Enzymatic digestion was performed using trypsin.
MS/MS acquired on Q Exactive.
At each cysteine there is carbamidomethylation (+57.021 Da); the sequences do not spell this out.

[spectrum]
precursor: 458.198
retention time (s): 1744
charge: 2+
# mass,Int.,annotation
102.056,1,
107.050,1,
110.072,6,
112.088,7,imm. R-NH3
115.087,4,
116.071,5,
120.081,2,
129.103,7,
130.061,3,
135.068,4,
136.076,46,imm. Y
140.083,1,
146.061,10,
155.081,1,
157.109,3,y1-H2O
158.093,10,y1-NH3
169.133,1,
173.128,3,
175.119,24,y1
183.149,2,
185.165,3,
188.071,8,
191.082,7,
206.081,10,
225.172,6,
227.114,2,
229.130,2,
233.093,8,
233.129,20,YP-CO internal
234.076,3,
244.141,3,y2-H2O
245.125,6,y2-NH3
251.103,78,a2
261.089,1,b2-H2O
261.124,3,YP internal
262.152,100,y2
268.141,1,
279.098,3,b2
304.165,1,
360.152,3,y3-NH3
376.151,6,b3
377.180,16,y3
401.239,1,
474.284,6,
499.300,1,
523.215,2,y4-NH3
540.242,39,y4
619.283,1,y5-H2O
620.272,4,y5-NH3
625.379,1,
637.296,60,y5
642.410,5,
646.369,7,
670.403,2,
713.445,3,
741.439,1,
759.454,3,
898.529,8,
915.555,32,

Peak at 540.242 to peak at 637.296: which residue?
It works out to 97.054, which fits proline (P) (residue mass 97.053).

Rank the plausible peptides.
DYPYDSR (prob. 99%)
Likely co-fragmented peptide: RIFGPVAR (2+), giving b4 474.284, y5 499.300, y6 646.369, b6 670.403, b7 741.439, y7 759.454